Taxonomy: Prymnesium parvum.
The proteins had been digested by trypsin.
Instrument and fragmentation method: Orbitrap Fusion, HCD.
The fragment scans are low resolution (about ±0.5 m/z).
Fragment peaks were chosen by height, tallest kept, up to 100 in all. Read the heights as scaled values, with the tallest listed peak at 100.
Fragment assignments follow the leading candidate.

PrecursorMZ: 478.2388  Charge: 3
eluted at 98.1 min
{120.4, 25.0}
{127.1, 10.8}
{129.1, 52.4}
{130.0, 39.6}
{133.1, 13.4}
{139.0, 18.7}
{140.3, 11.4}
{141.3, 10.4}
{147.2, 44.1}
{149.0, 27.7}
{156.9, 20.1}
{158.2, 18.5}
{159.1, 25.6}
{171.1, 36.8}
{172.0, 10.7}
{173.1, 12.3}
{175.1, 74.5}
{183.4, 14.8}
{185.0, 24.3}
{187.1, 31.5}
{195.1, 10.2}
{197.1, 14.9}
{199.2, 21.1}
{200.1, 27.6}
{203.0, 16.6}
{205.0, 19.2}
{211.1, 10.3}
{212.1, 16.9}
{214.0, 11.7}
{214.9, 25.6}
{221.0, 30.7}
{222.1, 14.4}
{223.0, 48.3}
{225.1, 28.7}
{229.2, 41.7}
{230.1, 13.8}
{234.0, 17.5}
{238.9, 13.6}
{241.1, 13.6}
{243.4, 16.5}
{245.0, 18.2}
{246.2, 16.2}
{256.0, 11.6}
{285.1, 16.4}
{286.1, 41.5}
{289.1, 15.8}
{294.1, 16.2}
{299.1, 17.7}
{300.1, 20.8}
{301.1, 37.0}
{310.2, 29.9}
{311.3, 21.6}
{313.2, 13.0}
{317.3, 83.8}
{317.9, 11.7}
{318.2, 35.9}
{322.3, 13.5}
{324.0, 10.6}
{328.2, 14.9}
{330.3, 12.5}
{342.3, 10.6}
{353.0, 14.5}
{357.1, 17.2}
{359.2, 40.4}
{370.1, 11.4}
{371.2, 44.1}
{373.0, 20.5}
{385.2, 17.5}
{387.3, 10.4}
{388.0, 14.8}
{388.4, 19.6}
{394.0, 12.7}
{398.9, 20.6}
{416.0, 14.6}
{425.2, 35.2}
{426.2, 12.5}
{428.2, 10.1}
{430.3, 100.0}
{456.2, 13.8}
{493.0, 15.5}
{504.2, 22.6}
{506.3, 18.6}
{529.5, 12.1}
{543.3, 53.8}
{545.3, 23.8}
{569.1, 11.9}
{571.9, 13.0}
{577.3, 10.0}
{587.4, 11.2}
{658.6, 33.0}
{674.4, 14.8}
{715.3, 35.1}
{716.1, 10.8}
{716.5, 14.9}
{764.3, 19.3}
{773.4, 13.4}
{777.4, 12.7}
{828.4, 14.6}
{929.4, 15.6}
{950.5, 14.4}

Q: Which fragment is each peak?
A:
b2 129.1
y1 175.1
y3 317.3
b4 373.0
b8 2+ 388.4
y4 430.3
b5 504.2
y5 543.3
y6 658.6
y7 715.3
y7 isotope 716.1
y8 828.4
y9 929.4

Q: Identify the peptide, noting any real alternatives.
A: AGEDMTIGDLIAAR (almost certain, 99%)

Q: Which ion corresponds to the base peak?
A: The identity of the m/z 430.3 peak is y4: the last 4 residues (IAAR), charge 1+.

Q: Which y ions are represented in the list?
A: y1, y3, y4, y5, y6, y7, y8 and y9.